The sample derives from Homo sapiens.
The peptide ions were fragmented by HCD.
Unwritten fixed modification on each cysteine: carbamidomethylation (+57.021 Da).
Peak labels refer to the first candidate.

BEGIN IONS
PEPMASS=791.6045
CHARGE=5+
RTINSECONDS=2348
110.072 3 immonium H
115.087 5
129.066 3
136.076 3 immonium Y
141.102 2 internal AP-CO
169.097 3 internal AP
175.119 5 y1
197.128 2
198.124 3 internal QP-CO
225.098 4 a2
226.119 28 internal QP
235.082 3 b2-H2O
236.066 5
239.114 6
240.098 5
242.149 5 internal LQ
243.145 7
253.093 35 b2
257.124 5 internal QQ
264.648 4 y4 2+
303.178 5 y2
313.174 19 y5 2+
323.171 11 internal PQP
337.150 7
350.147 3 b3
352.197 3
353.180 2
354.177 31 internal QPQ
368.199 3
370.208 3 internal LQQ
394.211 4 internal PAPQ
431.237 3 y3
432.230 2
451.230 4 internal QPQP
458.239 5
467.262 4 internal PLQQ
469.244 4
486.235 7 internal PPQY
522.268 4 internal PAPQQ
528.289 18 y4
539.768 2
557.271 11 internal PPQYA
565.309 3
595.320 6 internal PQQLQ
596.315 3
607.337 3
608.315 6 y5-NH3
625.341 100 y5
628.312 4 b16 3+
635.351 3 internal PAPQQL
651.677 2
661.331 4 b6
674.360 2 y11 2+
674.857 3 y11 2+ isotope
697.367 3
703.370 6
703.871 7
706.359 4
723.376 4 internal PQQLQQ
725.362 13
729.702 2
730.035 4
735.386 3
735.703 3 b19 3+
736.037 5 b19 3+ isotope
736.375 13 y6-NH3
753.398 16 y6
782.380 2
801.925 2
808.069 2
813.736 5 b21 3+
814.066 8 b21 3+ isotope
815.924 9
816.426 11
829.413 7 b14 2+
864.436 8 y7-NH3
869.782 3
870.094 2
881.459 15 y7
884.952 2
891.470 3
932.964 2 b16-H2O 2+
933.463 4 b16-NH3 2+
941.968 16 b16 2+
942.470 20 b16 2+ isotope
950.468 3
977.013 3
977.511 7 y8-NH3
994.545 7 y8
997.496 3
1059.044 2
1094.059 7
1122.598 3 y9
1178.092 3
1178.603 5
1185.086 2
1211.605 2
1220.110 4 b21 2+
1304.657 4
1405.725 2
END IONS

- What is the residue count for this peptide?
  Length: 34 residues.

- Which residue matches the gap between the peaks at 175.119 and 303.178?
  Taking the difference yields 128.059, in agreement with glutamine (Q), residue mass 128.059.

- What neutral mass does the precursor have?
  3952.986 Da. Working: subtract the proton mass 1.00728 from the m/z, then multiply by 5.

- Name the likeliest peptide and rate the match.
  DHPPTLPLQQHQHQPQPPQYAPAPQQLQQPPQQR
Match probability: 99%
Could also be: none close

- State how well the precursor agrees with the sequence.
  The calculated m/z is 791.6039, so the error is +0.7 ppm.